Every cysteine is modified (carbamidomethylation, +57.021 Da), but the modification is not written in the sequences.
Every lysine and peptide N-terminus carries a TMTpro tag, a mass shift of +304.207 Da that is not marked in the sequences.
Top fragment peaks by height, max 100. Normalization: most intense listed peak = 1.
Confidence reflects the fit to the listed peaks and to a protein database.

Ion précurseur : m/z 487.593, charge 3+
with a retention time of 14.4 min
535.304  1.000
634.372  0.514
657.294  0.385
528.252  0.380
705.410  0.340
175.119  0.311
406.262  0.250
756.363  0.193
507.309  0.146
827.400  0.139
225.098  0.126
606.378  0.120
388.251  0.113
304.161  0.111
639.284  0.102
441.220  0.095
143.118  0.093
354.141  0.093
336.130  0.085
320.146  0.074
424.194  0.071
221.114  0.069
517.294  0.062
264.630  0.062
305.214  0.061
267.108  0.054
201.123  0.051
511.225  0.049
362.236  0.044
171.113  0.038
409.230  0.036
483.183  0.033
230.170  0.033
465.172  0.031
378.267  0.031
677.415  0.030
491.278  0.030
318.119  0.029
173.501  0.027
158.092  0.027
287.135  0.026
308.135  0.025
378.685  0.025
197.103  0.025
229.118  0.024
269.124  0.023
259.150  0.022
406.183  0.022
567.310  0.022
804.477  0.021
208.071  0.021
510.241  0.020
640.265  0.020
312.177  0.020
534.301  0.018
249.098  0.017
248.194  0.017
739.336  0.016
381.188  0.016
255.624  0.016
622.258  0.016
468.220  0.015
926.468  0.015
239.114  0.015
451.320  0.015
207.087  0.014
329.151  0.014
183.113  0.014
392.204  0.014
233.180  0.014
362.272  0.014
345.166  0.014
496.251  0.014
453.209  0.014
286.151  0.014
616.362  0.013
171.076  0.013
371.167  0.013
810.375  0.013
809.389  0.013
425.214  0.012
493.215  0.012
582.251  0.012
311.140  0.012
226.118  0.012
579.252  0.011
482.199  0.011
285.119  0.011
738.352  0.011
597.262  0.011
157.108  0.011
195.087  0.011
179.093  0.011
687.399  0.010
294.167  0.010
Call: TEVAVESHER
Confidence: almost certain
Theoretical neutral mass: 1459.7592 Da
Intensity explained: 87%
Bond coverage: 9 of 9
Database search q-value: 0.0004
Protein's organism: Rattus norvegicus
Order not fixed by the main ion series: none
Fragment annotation: 535.304 -> b2 | 634.372 -> b3 | 657.294 -> y5 | 528.252 -> y4 | 705.410 -> b4 | 175.119 -> y1 | 406.262 -> b1 | 756.363 -> y6 | 507.309 -> a2 | 827.400 -> y7 | 225.098 -> int(SH) | 606.378 -> a3 | 304.161 -> y2 | 639.284 -> y5-H2O | 441.220 -> y3 | 143.118 -> int(VA-CO) | 354.141 -> int(ESH) | 336.130 -> int(ESH-H2O) | 320.146 -> y5-H2O++ | 424.194 -> y3-NH3 | 221.114 -> y3++ | 517.294 -> b2-H2O | 264.630 -> y4++ | 305.214 -> whole tag | 267.108 -> int(HE) | 201.123 -> int(EV-CO) | 511.225 -> y4-NH3 | 171.113 -> int(VA) | 483.183 -> int(ESHE) | 378.267 -> a1 | 677.415 -> a4 | 158.092 -> y1-NH3 | 287.135 -> y2-NH3 | 378.685 -> y6++ | 197.103 -> int(SH-CO) | 229.118 -> int(EV) | 804.477 -> b5 | 510.241 -> y4-H2O | 640.265 -> y5-NH3 | 249.098 -> int(HE-H2O) | 739.336 -> y6-NH3 | 255.624 -> y4-H2O++ | 926.468 -> y8 | 239.114 -> int(HE-CO) | 207.087 -> int(SH-H2O) | 329.151 -> y5++ | 453.209 -> int(VESH) | 286.151 -> y2-H2O | 616.362 -> b3-H2O | 810.375 -> y7-NH3 | 809.389 -> y7-H2O | 738.352 -> y6-H2O | 157.108 -> y1-H2O | 687.399 -> b4-H2O

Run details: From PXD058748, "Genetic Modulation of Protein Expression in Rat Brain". The sample was taken from Rattus norvegicus. Conditions of this sample: material: whole brain. The protein sample was treated with trypsin for digestion. The spectra come from Orbitrap Fusion, and fragmentation was by HCD.